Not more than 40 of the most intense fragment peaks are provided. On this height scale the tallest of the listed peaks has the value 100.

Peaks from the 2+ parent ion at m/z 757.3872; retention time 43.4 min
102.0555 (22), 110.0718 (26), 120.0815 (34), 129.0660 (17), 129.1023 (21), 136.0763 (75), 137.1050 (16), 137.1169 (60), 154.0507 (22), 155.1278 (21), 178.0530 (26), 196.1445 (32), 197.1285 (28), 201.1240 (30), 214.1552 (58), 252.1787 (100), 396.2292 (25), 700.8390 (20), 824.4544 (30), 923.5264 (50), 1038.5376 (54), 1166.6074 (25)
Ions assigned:
y1+: 155.1278
y2+: 252.1787
y4+: 396.2292
y8+: 824.4544
y9+: 923.5264
y10+: 1038.5376
y11+: 1166.6074
y13++: 700.8390
b2+: 201.1240
y1-H2O+: 137.1169
ID: ISM(+15.99)QDVDLSLGSPK(+8.01)
Reliability: 99%
Lower-ranked matches: none
PTMs: oxidation on M3 and a heavy SILAC label on K14; Formula: C57[13C]6H108N14[15N]2O24S; Precursor mass error: +0.9 ppm; Intensity explained: 52%; Bond coverage: 9 of 13; Order not shown by the fragments: D7-L10, G11-S12

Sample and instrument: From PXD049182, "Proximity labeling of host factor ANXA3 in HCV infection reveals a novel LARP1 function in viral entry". The study looks for host proteins near annexin A3 (ANXA3) in hepatitis C virus-infected hepatoma cells, using BioID2 proximity labeling with SILAC quantification. ANXA3-BioID2 or BioID2-only cells, HCV-infected or uninfected, were biotin-labeled. Conditions of this sample: organism: Homo sapiens; hepatitis C virus; strain: Huh7.5; material: cell lysate streptavidin pull-down; extract: biotinylated proteins, streptavidin enrichment, in-gel trypsin digest. The protein sample was treated with trypsin for digestion. How were the spectra acquired? On Q Exactive, using HCD.